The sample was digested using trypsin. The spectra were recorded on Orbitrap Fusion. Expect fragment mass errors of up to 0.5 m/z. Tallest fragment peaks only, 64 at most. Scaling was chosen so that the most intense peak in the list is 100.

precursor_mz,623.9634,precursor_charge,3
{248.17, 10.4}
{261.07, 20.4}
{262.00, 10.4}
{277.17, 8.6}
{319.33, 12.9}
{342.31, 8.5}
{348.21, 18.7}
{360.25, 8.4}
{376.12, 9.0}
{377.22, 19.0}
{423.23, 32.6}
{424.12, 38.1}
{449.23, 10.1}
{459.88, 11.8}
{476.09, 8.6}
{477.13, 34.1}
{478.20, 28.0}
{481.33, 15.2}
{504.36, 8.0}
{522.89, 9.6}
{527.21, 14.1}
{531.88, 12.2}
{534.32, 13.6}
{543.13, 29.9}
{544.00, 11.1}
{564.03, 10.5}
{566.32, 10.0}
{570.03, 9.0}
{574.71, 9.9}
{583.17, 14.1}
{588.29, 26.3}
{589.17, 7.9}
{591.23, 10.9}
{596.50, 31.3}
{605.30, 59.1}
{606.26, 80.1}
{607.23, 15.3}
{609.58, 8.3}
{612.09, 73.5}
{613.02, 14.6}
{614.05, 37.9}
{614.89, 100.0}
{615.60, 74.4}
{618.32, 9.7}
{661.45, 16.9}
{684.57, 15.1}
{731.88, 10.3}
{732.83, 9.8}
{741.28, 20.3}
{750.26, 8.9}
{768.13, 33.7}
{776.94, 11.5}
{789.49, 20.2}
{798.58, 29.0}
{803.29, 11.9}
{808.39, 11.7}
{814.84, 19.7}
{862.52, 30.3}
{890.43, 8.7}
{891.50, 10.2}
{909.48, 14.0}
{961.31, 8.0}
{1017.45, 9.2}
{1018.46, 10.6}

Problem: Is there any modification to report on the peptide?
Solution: Yes (oxidation on M11).

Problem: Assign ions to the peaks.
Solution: 661.45 is y6, 808.39 is y7, 909.48 is y8, 890.43 is b8, 961.31 is b9, 481.33 is b9++, 531.88 is b10++, 605.30 is b11++, 684.57 is b13++, 862.52 is b16++, 596.50 is b11-H2O++, 798.58 is y15++ or b15++

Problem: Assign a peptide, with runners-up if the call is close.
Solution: HHLSENATATM[Oxidation]ASLDQK [very strong]

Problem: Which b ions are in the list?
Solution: b8, b9, b10, b11, b13 and b16.

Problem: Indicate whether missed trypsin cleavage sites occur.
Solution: No.